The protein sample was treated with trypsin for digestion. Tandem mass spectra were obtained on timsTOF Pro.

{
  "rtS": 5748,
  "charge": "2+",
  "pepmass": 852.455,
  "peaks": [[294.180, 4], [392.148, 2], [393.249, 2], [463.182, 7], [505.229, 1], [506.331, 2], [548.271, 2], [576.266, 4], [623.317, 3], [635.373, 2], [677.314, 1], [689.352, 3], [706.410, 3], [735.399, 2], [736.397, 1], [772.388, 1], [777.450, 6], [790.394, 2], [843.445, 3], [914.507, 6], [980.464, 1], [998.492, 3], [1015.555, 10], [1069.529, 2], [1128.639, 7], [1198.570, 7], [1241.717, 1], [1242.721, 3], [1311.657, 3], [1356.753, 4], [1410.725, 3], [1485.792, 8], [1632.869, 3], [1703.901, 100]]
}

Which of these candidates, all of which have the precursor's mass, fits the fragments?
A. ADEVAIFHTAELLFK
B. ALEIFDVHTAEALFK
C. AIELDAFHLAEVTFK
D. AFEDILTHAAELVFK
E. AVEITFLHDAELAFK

AFEDILTHAAELVFK (D).

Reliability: very high, 99%
Explained peaks: y2 +FK = 294.180 | y3 +V = 393.249 | y4 +L = 506.331 | y5 +E = 635.373 | y6 +A = 706.410 | y7 +A = 777.450 | y8 +H = 914.507 | y9 +T = 1015.555 | y10 +L = 1128.639 | y11 +I = 1241.717 | y12 +D = 1356.753 | y13 +E = 1485.792 | y14 +F = 1632.869 | b4 = 463.182 | b5 +I = 576.266 | b6 +L = 689.352 | b7 +T = 790.394 | b9 +HA = 998.492 | b10 +A = 1069.529 | b11 +E = 1198.570 | b12 +L = 1311.657 | b13 +V = 1410.725 | b7-H2O = 772.388 | a5 = 548.271 | p-H2O++ = 843.445 | p = 1703.901 | internal FEDI = 505.229